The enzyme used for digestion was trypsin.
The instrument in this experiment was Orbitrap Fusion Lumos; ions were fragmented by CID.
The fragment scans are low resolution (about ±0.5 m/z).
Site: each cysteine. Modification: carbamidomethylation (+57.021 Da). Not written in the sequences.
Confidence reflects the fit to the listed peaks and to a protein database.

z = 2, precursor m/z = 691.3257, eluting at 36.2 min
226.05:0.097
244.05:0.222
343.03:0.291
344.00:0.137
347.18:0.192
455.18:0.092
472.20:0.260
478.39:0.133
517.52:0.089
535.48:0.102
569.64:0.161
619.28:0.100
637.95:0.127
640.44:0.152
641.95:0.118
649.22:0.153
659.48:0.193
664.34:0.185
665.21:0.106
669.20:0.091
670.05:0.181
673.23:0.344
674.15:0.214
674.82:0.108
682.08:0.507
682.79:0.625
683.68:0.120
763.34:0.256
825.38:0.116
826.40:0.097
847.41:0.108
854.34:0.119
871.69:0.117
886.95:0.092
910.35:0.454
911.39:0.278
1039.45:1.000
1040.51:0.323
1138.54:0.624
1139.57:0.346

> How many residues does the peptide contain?
12 residues.

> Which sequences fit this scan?
#1 NEVEFNNGMTVK (0.99)

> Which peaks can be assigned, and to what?
b2-H2O (226.05), b2 (244.05), b3 (343.03), y3 (347.18), b4-NH3 (455.18), b4 (472.20), b5 (619.28), y6 (649.22), p-H2O++ (682.08), y7 (763.34), b7 (847.41), y8 (910.35), y8 M+1 (911.39), y9 (1039.45), y9 M+1 (1040.51), y10 (1138.54), y10 M+1 (1139.57)

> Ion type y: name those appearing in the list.
y3, y6, y7, y8, y9 and y10.

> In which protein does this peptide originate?
Apolipoprotein B-100 (Apob, E9Q414), residues 2859 to 2870.

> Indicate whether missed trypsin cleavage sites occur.
No site was missed.